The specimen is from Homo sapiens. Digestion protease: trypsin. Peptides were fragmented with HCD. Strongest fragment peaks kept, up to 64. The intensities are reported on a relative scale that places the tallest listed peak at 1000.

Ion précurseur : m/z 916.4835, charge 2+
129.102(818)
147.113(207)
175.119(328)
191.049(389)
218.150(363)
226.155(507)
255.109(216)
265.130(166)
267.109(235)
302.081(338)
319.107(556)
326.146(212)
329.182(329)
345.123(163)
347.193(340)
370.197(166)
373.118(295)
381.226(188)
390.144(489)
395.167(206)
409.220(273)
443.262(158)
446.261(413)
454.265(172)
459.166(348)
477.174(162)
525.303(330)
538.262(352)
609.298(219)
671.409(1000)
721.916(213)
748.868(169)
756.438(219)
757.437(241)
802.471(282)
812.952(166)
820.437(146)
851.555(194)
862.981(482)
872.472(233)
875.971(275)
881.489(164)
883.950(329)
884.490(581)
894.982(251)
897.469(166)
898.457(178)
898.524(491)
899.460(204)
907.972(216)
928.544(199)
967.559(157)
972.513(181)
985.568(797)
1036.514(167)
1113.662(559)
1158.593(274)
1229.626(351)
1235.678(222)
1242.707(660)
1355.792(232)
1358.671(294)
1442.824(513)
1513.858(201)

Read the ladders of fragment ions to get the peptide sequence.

The 2+ precursor at m/z 916.4835 corresponds to a neutral mass of 1830.952 Da.

y ladder, starting at 19.018 for water plus a proton, read from the C-terminus:
y1 147.113: +128.095 = K
y2 218.150: +71.037 = A
y3 347.193: +129.043 = E
y4 446.261: +99.068 = V
y6 671.409: +225.148 = a mass that would fit K + P
y? 928.544: +257.135 = a mass that would fit A + W, or E + K, or R + T
y? 985.568: +57.024 = G
y? 1113.662: +128.094 = K
y? 1242.707: +129.045 = E
y? 1355.792: +113.085 = L/I
y? 1442.824: +87.032 = S
y? 1513.858: +71.034 = A
From the last y ion up to MH+: 318.10 = residues left unassigned

b ions: N-terminus first, starting mass one proton (1.007):
b1 191.049: +190.042 = M(+15.99) with the terminal +43.01
b2 319.107: +128.058 = Q
b3 390.144: +71.037 = A
b4 477.174: +87.030 = S

Result: (carb)-M(ox)QASLEKG[257.135 Da][225.148 Da]VEAK, incomplete where a mass is shown. L stands for leucine or isoleucine, which have the same mass.

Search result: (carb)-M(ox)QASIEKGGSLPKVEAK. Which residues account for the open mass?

- GSL: calculated 257.138, observed 257.135
- PK: calculated 225.148, observed 225.148
Its calculated mass is 1830.951 Da, and the precursor gives 1830.952.

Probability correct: 0.99
Labelled peaks: y(1)+ 147.113, y(2)+ 218.150, y(3)+ 347.193, y(4)+ 446.261, y(6)+ 671.409, y(9)+ 928.544, y(10)+ 985.568, y(11)+ 1113.662, y(12)+ 1242.707, y(13)+ 1355.792, y(14)+ 1442.824, y(14)++ 721.916, y(15)+ 1513.858, y(15)++ 757.437, b(1)+ 191.049, b(2)+ 319.107, b(3)+ 390.144, b(4)+ 477.174, y(1)-H2O+ 129.102, y(3)-H2O+ 329.182, y(10)-H2O+ 967.559, y(16)-NH3++ 812.952, b(2)-CH4SO+ 255.109, b(2)-NH3+ 302.081, b(3)-CH4SO+ 326.146, b(3)-NH3+ 373.118, b(4)-H2O+ 459.166, p-NH3++ 907.972, internal PK 226.155, internal PKVE 454.265, internal PKVEA 525.303